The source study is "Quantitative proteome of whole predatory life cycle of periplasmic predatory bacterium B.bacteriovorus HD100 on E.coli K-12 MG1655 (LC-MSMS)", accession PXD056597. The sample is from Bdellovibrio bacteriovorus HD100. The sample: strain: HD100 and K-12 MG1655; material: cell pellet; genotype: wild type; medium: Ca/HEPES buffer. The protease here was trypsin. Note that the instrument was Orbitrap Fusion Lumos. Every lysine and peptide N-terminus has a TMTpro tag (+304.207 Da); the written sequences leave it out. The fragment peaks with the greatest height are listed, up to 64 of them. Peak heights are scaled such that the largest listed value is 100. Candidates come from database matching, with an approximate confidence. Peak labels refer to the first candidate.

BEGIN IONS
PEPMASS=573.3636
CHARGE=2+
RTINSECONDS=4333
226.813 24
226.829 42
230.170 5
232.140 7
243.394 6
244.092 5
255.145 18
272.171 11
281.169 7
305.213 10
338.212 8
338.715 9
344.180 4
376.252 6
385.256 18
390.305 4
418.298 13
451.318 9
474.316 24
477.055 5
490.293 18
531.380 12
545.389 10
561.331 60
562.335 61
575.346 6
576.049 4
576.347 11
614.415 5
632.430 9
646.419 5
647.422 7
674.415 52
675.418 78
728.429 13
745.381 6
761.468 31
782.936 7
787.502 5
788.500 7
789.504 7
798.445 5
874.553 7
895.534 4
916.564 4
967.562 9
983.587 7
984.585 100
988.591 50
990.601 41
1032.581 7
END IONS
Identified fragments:
272.171	y_2
385.256	y_3
728.429	y_6
418.298	b_1
531.380	b_2
632.430	b_3
761.468	b_4
874.553	b_5
255.145	y_2-NH3
614.415	b_3-H2O
390.305	a_1
305.213	intact tag
Proposed peptide: LLTELPR [0.95]
Molecular formula: C46[13C]7H93N11[15N]2O14
Mass error: -1.2 ppm
Cleavages seen: 5 of 6
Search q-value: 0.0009
Source protein: Acyltransferase family protein (Bd2895, Q6MJ88)
Residues: 142-148
Taxon: Bdellovibrio bacteriovorus
Residues whose order the peaks leave open: P6-R7